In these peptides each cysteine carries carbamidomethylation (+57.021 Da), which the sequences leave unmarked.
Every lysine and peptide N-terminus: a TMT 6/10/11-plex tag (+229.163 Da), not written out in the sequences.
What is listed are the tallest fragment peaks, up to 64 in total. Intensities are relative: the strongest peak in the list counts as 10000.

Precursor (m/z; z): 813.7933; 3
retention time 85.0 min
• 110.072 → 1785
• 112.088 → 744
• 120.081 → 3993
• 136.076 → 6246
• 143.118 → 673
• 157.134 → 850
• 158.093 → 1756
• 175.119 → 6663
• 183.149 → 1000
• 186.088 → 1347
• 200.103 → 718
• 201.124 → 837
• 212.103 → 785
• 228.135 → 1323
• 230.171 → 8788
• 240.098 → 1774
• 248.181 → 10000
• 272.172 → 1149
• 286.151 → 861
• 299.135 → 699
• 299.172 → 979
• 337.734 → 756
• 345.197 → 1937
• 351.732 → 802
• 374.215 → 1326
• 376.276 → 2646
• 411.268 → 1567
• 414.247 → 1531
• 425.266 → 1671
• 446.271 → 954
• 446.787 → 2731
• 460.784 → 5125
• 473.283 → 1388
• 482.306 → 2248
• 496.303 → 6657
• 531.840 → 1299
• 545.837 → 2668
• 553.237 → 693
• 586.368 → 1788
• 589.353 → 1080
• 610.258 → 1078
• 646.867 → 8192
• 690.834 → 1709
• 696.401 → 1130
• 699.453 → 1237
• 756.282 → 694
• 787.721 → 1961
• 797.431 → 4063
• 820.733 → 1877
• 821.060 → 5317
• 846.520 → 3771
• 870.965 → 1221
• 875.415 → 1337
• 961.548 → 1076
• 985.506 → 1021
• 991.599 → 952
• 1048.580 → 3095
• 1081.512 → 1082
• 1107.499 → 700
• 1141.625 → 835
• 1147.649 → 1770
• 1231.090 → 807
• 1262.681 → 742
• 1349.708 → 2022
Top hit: DKFAAVSDVSDFLLVAQR (confident)
PTMs: only the fixed ones; Formula: C105[13C]8H181N25[15N]2O32; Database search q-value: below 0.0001; Protein: Nif11 domain-containing protein (Synpcc7942_2366, Q31KM3); Protein's organism: Synechococcus elongatus; Precursor neutral mass: 2438.358 Da
Interpreted peaks: 175.119 -> y1+, 374.215 -> y3+, 473.283 -> y4+, 586.368 -> y5+, 699.453 -> y6+, 846.520 -> y7+, 961.548 -> y8+, 1048.580 -> y9+, 1147.649 -> y10+, 1262.681 -> y11+, 1349.708 -> y12+, 345.197 -> b1+, 351.732 -> b2++, 425.266 -> b3++, 460.784 -> b4++, 991.599 -> b5+, 496.303 -> b5++, 545.837 -> b6++, 589.353 -> b7++, 646.867 -> b8++, 696.401 -> b9++, 797.431 -> b11++, 870.965 -> b12++, 158.093 -> y1-NH3+, 286.151 -> y2-NH3+, 200.103 -> int. AQ, 299.172 -> int. VAQ, 112.088 -> Imm-R-NH3, 120.081 -> Imm-F, 230.171 -> whole tag

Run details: In terms of species, the sample is from Synechococcus elongatus PCC 7942 = FACHB-805. Conditions of this sample: strain: PCC 7942. The proteins had been digested by trypsin. Data acquired on Q Exactive HF.